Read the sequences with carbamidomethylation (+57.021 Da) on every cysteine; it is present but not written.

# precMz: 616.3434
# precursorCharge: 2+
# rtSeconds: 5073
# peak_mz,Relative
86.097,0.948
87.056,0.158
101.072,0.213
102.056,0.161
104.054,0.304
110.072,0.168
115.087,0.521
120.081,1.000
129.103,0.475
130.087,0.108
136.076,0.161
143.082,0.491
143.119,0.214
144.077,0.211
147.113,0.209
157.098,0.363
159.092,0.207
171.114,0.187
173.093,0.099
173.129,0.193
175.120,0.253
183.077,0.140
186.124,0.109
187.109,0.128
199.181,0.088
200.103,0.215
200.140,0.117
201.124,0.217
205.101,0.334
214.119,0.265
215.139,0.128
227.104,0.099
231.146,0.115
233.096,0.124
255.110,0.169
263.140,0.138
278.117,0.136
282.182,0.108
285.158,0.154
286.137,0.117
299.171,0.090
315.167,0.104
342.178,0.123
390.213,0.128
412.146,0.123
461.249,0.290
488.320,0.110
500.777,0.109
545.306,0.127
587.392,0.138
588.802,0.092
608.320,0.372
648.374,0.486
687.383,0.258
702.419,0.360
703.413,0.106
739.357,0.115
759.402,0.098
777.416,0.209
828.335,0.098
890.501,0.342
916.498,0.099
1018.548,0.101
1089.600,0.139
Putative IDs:
* (+43.01)-VAQLEPEFKK | 0.85
PTMs: carbamylation on the N-terminus; Chemical formula: C56H90N14O17; Precursor mass error: +9.3 ppm; Cleavages seen: 6 of 9; Source protein: Thioredoxin domain-containing protein (NEMVEDRAFT_v1g234225, A7RMT9); Organism: Nematostella vectensis; Neutral mass: 1230.672 Da; Order not fixed by the main ion series: P6-K9
Interpreted peaks: 147.113 -> y1 | 648.374 -> y5 | 777.416 -> y6 | 890.501 -> y7 | 1089.600 -> y9 | 545.306 -> y9++ | 143.082 -> b1 | 214.119 -> b2 | 342.178 -> b3 | 129.103 -> y1-H2O | 130.087 -> y1-NH3 | 759.402 -> y6-H2O | 500.777 -> y8-H2O++ | 115.087 -> a1 | 186.124 -> a2 | 86.097 -> immonium L/I | 101.072 -> immonium Q | 102.056 -> immonium E | 120.081 -> immonium F

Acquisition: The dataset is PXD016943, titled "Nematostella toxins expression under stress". The specimen is from Nematostella vectensis. The peptides result from digestion with trypsin. Fragmentation by HCD; spectra measured on Q Exactive.